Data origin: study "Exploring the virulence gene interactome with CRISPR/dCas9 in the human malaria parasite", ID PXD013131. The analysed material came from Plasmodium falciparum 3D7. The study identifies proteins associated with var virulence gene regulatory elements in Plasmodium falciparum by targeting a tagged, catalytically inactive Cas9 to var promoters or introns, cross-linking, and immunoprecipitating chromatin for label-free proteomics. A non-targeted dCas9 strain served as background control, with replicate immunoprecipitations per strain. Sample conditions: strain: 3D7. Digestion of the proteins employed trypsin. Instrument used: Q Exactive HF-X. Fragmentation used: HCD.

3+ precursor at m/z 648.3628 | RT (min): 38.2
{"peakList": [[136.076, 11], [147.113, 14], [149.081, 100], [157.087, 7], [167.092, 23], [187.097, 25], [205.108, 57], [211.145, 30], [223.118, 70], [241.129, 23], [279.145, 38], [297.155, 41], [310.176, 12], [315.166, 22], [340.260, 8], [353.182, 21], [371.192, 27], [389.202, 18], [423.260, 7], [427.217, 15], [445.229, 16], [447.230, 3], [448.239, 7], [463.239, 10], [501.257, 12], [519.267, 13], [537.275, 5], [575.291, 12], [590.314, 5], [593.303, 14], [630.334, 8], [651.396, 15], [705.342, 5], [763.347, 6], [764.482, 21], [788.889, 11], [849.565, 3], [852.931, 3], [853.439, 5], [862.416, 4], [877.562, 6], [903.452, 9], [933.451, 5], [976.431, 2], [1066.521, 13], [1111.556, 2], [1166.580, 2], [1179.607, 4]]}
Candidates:
- IRNGPLIIYENDNGVKK | probable, 90%
Modifications: none
Molecular formula: C86H143N25O26
Bonds covered: 5 of 16
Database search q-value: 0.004
Protein: Large ribosomal subunit protein uL4 (PF3D7_0507100, Q8I431)
Protein's organism: Plasmodium falciparum
Neutral mass: 1942.067 Da
Order not fixed by the main ion series: I1-L6, E10-K16
Labelled peaks: {"136.076": "Imm-Y", "147.113": "y(1)", "651.396": "b(6)", "764.482": "b(7)", "849.565": "a(8)", "877.562": "b(8)", "903.452": "y(8)", "1066.521": "y(9)", "1179.607": "y(10)"}